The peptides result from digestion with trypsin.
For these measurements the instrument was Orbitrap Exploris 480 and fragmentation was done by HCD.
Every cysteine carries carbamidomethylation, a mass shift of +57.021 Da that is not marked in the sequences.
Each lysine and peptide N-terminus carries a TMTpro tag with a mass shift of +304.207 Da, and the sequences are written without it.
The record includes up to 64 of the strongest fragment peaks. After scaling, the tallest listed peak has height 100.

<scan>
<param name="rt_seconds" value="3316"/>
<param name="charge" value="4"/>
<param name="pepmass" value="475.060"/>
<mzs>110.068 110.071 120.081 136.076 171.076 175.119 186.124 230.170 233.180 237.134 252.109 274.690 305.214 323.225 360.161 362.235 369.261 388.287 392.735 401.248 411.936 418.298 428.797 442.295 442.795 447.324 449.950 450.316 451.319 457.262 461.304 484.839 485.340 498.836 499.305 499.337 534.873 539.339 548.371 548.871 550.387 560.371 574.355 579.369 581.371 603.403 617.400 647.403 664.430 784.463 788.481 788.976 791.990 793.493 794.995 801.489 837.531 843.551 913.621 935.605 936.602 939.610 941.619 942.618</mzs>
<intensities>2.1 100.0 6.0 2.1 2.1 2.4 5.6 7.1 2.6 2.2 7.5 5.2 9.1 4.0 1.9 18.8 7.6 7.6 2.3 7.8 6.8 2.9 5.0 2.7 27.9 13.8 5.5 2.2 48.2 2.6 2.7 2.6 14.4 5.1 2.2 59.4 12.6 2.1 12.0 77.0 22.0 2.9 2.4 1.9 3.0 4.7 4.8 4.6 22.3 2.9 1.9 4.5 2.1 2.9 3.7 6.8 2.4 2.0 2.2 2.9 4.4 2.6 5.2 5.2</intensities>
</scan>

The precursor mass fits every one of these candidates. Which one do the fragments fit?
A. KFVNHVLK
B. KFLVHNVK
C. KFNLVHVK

Answer B: KFLVHNVK. Match counts for b and y ions: 3 for A, 12 for B and 5 for C.

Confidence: very strong
Identified fragments: 110.071 -> imm. H, 120.081 -> imm. F, 237.134 -> int. VH, 252.109 -> int. HN, 305.214 -> cleaved tag, 369.261 -> b1^2+, 392.735 -> y4-NH3^2+, 401.248 -> y4^2+, 411.936 -> b5^3+, 442.795 -> b2^2+, 449.950 -> b6^3+, 451.319 -> y1, 499.337 -> b3^2+, 548.871 -> b4^2+, 550.387 -> y2, 617.400 -> b5^2+, 647.403 -> y3-NH3, 664.430 -> y3, 784.463 -> y4-NH3, 801.489 -> y4